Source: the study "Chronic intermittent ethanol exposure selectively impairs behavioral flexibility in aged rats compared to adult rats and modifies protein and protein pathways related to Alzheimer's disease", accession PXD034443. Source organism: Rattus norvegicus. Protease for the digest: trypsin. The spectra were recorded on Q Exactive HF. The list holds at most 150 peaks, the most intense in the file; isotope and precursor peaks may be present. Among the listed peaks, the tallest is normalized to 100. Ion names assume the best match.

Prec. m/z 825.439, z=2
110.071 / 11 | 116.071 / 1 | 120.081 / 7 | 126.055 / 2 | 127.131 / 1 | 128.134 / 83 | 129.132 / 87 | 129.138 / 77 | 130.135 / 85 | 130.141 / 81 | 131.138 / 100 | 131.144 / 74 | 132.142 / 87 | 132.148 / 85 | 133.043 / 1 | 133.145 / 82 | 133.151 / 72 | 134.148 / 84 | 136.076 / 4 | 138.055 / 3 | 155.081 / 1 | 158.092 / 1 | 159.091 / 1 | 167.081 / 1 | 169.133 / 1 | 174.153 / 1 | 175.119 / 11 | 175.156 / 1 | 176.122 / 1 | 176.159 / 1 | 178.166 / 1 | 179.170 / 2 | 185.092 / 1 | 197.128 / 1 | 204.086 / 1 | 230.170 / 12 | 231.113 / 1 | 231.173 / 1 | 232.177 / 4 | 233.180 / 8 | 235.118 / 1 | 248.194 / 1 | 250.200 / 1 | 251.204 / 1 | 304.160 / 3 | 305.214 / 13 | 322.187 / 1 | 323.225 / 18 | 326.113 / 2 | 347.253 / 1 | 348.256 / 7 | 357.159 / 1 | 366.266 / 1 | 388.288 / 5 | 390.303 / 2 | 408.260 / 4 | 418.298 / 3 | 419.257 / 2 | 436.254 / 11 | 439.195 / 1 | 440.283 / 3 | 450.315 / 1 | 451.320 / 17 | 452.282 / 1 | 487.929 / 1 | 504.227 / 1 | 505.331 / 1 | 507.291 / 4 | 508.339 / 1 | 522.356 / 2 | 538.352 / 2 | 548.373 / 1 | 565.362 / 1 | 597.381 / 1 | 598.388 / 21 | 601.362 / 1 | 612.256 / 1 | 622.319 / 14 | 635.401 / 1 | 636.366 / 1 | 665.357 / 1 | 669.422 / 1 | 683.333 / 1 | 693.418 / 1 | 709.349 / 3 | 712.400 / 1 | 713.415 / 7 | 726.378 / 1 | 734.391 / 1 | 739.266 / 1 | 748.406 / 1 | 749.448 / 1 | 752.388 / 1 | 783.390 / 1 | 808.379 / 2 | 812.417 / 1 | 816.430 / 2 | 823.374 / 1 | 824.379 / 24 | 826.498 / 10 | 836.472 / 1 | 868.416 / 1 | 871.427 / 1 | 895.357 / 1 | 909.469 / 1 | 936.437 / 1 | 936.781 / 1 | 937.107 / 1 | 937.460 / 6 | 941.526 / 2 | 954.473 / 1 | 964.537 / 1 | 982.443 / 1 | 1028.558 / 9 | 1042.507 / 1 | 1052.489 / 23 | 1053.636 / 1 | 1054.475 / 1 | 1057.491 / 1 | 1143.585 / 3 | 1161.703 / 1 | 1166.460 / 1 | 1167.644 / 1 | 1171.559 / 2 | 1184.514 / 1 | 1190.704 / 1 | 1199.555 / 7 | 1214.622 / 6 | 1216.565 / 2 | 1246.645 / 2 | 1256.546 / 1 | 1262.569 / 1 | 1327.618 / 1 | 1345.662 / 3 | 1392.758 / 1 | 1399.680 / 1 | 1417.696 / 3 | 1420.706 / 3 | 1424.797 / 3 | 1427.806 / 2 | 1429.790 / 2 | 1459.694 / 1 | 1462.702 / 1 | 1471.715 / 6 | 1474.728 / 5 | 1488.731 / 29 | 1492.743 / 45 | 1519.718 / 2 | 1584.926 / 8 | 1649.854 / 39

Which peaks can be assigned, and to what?
451.320,y1
598.388,y2
713.415,y3
941.526,y5
1028.558,y6
1143.585,y7
1214.622,y8
436.254,b1
507.291,b2
622.319,b3
709.349,b4
937.460,b6
1052.489,b7
1199.555,b8
408.260,a1
909.469,a6
1171.559,a8
816.430,parent-H2O²⁺
120.081,Imm-F
305.214,whole tag
127.131,reporter ion
128.134,reporter ion
129.132,reporter ion
129.138,reporter ion
130.135,reporter ion
130.141,reporter ion
131.138,reporter ion
131.144,reporter ion
132.142,reporter ion
132.148,reporter ion
133.145,reporter ion
133.151,reporter ion
134.148,reporter ion

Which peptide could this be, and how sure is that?
- (+304.21)-MADSDLDFK(+304.21)	near certain